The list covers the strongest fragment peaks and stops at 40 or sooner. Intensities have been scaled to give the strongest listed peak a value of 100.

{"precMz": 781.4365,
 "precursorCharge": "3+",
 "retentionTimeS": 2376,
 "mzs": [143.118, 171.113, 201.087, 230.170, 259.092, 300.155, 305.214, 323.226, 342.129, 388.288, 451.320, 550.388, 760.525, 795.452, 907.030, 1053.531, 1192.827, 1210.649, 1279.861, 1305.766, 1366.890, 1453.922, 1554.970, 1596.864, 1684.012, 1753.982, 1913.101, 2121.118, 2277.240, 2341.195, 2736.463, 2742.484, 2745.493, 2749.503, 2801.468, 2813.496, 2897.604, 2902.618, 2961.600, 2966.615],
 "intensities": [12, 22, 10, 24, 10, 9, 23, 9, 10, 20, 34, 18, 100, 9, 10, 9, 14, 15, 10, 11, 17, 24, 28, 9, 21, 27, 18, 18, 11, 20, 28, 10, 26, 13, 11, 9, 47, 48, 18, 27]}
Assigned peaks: 760.525 is y4; 451.320 is y1; 1554.970 is y9; 1453.922 is y8; 305.214 is tag ion; 171.113 is b2; 1684.012 is y10; 550.388 is y2; 1366.890 is y7; 1192.827 is y5; 143.118 is a2; 1279.861 is y6; 907.030 is y11++; 300.155 is b3
Ranking:
#1 VAEETEETSSSK[TMTpro]PLVK[TMTpro] (0.99)
Mods: a TMTpro tag on K12 and a TMTpro tag on K16; Chemical formula: C89[13C]14H174N20[15N]4O36; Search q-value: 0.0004; Source protein: Craniofacial development protein 1 (Cfdp1, Q75UQ2); Residues: 131-146; Protein's organism: Rattus norvegicus; Neutral mass: 2341.288 Da

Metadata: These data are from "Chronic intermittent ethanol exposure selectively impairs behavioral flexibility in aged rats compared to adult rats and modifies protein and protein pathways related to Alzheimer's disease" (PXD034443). Sampled organism(s): Rattus norvegicus. Sample conditions: material: hippocampus; time: young adult (8 weeks old at start); tmt mix: ethanol gavage and water gavage rats; fraction: 19. Proteins were subjected to digestion with trypsin. The measurements were made on Q Exactive HF.